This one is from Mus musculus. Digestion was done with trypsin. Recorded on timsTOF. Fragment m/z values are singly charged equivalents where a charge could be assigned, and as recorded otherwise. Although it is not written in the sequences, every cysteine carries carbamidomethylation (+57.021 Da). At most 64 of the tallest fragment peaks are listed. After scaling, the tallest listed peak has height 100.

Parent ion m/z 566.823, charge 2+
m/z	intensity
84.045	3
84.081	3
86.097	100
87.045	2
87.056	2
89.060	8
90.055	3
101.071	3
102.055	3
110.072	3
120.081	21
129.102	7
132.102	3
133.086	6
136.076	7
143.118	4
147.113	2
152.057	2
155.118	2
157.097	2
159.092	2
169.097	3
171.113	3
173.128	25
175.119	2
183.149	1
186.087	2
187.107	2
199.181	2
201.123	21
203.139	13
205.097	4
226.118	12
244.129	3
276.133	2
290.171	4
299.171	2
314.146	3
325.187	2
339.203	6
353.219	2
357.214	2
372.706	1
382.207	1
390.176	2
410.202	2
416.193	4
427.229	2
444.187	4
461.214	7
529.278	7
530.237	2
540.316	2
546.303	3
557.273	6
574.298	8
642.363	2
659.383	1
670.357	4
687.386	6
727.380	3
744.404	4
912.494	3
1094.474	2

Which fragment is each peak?
m/z 86.097: imm L/I
m/z 173.128: internal SL-CO
m/z 120.081: imm F
m/z 201.123: internal SL
m/z 203.139: y2
m/z 226.118: internal GVS-H2O
m/z 574.298: b6
m/z 461.214: b5
m/z 129.102: internal GV-CO
m/z 557.273: b6-NH3
m/z 687.386: b7
m/z 205.097: b2
m/z 290.171: y3
m/z 143.118: internal LG-CO
m/z 670.357: b7-NH3
m/z 744.404: b8
m/z 444.187: b5-NH3
m/z 244.129: internal GVS
m/z 546.303: a6
m/z 314.146: internal GANA
m/z 727.380: b8-NH3
m/z 169.097: internal VS-H2O
m/z 90.055: y1
m/z 912.494: b10-H2O
m/z 171.113: internal LG
m/z 299.171: internal NAI
m/z 357.214: internal LGVS
m/z 390.176: b4
m/z 87.056: imm N
m/z 157.097: internal GV
m/z 186.087: internal AN
m/z 276.133: b3
m/z 187.107: internal VS
m/z 659.383: a7

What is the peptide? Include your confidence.
1) FGANAILGVSLA: 99%

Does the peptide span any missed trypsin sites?
None.